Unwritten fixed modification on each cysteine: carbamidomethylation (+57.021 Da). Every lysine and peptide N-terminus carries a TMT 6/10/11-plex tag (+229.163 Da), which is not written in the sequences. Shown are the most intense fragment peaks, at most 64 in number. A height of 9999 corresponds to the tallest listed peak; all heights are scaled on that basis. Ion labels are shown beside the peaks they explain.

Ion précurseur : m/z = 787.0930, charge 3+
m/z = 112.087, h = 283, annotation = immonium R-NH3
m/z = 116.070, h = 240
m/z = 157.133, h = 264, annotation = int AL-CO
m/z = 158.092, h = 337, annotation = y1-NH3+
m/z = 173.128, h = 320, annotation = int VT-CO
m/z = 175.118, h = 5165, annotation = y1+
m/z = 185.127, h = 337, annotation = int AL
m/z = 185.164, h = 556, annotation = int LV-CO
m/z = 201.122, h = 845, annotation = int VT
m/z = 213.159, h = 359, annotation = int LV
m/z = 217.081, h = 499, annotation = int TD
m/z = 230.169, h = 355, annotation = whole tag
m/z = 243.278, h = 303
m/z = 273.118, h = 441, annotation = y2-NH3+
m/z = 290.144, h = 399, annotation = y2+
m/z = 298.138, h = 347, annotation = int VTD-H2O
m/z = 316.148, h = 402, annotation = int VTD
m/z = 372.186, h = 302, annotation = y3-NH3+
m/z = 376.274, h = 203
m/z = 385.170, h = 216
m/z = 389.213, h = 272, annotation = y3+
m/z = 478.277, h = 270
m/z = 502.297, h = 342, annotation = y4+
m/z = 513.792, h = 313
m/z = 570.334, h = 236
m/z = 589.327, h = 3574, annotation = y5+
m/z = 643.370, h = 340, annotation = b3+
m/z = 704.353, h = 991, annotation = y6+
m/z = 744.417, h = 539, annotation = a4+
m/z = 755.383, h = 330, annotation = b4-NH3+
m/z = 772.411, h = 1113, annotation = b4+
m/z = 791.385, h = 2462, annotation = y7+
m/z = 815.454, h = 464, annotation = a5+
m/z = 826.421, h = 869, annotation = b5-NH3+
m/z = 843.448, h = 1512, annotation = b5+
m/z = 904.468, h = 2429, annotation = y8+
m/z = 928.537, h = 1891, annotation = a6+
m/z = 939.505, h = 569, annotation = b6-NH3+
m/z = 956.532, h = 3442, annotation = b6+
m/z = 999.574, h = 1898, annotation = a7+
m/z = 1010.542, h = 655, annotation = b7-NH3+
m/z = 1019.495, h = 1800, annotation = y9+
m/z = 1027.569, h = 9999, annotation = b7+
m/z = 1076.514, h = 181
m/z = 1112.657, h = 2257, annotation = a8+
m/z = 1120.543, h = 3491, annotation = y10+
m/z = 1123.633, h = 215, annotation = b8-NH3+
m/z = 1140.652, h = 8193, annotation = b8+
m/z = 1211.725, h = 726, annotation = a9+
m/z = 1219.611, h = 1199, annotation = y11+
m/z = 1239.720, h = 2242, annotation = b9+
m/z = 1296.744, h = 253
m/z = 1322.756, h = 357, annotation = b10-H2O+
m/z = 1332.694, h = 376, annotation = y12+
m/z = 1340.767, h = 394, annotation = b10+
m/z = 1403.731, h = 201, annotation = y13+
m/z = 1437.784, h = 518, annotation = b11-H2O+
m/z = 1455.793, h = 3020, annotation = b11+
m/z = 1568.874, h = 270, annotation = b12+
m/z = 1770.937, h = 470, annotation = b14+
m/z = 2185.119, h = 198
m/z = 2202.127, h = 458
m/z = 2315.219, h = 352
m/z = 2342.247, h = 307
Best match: QREEALALVTDLSDSLVDR [very high]
Modified residues: only the fixed ones | Calculated mass: 2358.2594 Da | Intensity explained: 95% | Cleavages seen: 16 of 18 | Organism: Nematostella vectensis | Neutral mass: 2358.257 Da | Order not shown by the fragments: Q1-E3

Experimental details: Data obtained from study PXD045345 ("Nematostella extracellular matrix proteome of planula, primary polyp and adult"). The sample material stems from Nematostella vectensis. The digest was prepared with trypsin. MS instrument: Q Exactive.